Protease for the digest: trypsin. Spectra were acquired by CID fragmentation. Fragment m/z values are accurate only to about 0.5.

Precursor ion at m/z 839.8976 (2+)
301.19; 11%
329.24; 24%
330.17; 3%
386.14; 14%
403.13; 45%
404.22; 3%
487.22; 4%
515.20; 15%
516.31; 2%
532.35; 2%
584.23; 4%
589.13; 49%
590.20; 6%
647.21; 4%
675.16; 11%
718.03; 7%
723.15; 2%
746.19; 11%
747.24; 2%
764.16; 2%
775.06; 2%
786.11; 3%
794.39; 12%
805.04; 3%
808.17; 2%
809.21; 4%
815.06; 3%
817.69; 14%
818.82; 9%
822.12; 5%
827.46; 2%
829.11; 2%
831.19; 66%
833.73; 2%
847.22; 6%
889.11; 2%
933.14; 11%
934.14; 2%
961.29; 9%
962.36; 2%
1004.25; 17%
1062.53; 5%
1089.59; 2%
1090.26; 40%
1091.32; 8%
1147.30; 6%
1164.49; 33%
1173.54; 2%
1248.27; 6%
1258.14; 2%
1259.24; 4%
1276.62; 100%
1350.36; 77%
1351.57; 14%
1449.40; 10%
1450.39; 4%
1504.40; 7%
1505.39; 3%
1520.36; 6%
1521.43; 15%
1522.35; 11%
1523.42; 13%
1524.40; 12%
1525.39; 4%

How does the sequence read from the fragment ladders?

The precursor, m/z 839.8976 with charge state 2+, has neutral mass 1677.781 Da.

y-ion ladder, read starting at the C-terminus, from H2O plus a proton (19.018):
y? 403.13: +384.11 = a gap, left open
y? 589.13: +186.00 = a gap that could be W, or A + D, or E + G, or S + V
y? 933.14: +344.01 = a gap, left open
y? 1004.25: +71.11 = A
y? 1164.49: +160.24 = C(+57.02)
y? 1350.36: +185.87 = W
Interval from the last y ion to the full peptide (MH+): 328.43 = V with the terminal +229.16

We read the b series from the N-terminus, starting from a proton (1.007):
b1 329.24: +328.23 = V with the terminal +229.16
b2 515.20: +185.96 = W
b3 675.16: +159.96 = C(+57.02)
b4 746.19: +71.03 = A
b5 847.22: +101.03 = T
b6 961.29: +114.07 = N
b7 1090.26: +128.97 = E
b? 1276.62: +186.36 = a gap that could be W, or A + D, or E + G, or S + V
b? 1504.40: +227.78 = a gap that could be D + L/I, or E + V, or M + P, or N + N
Difference between MH+ less water and the last b ion: 156.38 = R

Partial sequence: [TMT6plex]-VWC[Carbamidomethyl]ATNE[186.36][227.78]R.

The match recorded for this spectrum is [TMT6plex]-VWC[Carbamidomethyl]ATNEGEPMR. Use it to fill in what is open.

186.36 Da is GE, whose residues add up to 186.064.
227.78 Da is PM, whose residues add up to 228.093.
Its calculated mass is 1677.781 Da, and the precursor gives 1677.781.

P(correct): 99%
Assignments:
m/z 301.19: a1
m/z 329.24: b1
m/z 386.14: y3-NH3
m/z 403.13: y3
m/z 404.22: y3 isotope
m/z 487.22: a2
m/z 515.20: b2
m/z 516.31: b2 isotope
m/z 589.13: y5
m/z 590.20: y5 isotope
m/z 647.21: a3
m/z 675.16: b3
m/z 746.19: b4
m/z 747.24: b4 isotope
m/z 815.06: y7-NH3
m/z 829.11: b5-H2O
m/z 831.19: prec-H2O 2+
m/z 847.22: b5
m/z 933.14: y8
m/z 934.14: y8 isotope
m/z 961.29: b6
m/z 962.36: b6 isotope
m/z 1004.25: y9
m/z 1090.26: b7
m/z 1091.32: b7 isotope
m/z 1164.49: y10
m/z 1259.24: b9-NH3
m/z 1276.62: b9
m/z 1350.36: y11
m/z 1504.40: b11
m/z 1505.39: b11 isotope